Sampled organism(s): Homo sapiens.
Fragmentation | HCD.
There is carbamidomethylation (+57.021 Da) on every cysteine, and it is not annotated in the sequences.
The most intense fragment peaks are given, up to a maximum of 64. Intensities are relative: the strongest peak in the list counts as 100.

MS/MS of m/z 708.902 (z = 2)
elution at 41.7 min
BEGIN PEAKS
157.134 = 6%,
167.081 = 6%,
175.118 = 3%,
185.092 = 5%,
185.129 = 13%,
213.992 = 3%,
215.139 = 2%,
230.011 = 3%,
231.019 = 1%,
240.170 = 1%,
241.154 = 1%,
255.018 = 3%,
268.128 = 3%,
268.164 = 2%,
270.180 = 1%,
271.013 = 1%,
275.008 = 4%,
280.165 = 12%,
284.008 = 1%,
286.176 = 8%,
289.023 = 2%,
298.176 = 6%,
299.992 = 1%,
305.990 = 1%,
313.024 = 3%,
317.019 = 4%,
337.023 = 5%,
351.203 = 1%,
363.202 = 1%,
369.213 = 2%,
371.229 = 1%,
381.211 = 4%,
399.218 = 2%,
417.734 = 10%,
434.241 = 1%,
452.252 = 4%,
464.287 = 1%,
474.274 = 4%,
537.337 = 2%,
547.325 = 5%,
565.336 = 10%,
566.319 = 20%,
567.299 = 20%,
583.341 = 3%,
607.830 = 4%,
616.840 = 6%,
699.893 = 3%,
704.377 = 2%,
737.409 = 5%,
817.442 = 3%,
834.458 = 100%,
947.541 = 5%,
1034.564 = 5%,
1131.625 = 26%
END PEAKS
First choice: ALTPSLPGLPASHR, firm
Modified residues: none | Elemental formula: C63H105N19O18 | Protein's organism: Homo sapiens | Precursor neutral mass: 1415.789 Da | Order taken from the database: A1-L2, P7-G8, A11-H13
Fragment annotation: y(8) (834.458); y(11) (1131.625); y(11)(2+) (566.319); y(5) (567.299); b(2) (185.129); int PSL-H2O (280.165); b(6)-H2O (565.336); y(8)(2+) (417.734); b(3) (286.176); a(2) (157.134); int PS-H2O (167.081); y(12)(2+) (616.840); int PSL (298.176); y(10) (1034.564); b(10) (947.541); b(8) (737.409); int PS (185.092); y(9)(2+) (474.274); b(5)-H2O (452.252); y(12)-H2O(2+) (607.830); y(1) (175.118); y(8)-NH3 (817.442); b(6) (583.341); precursor-H2O(2+) (699.893); b(3)-H2O (268.164); int LPAS (369.213); int LT (215.139)